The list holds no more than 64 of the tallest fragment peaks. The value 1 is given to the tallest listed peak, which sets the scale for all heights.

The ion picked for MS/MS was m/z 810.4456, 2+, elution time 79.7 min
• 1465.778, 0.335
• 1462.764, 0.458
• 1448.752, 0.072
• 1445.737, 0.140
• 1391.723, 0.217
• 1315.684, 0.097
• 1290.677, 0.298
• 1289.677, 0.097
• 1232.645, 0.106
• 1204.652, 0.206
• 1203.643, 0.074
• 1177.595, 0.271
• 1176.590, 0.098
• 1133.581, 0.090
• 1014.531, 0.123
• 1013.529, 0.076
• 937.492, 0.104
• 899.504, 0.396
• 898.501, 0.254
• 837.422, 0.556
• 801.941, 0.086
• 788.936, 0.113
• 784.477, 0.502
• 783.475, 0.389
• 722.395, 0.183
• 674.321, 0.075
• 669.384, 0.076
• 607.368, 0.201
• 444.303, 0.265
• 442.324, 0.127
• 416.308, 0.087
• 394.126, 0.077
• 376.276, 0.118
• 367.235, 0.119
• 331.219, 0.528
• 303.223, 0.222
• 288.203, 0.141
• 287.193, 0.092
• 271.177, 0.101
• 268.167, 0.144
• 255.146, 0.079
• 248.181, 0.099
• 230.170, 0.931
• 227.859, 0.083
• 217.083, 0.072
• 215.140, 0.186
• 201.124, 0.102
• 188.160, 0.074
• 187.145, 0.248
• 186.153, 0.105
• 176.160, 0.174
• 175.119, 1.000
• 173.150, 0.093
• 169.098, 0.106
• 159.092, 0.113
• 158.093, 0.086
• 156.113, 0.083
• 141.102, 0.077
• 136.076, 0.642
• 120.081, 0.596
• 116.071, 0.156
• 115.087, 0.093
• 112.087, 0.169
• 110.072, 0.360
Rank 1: (tmt)-TLYDDVD(-h2o)VVTIR, probability 70% / (tmt)-TLYDDVDVVT(-h2o)IR, probability 15%
Too few site-determining ions to place the modification firmly.
Organism: Drosophila melanogaster
Interpreted peaks for the first candidate: y1 = 175.119; whole tag = 230.170; imm. Y = 136.076; b5 = 837.422; b1 = 331.219; y7 = 783.475; b2 = 444.303; y8 = 898.501; a1 = 303.223; b3 = 607.368; b4 = 722.395; imm. R-NH3 = 112.087; y2 = 288.203; y2-NH3 = 271.177; y10 = 1176.590; y11 = 1289.677; a2 = 416.308; precursor-NH3++ = 801.941; y1-NH3 = 158.093; internal YDD = 394.126; y9 = 1013.529

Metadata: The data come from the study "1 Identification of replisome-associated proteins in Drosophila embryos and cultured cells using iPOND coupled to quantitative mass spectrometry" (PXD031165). Species sampled: Drosophila melanogaster. Experimental condition: extract: iPOND streptavidin pull-down of EdU-labelled nascent chromatin; multiplexed conditions: EdU pulse and thymidine chase replicates. The protein sample was treated with trypsin for digestion. Peptides were fragmented with HCD.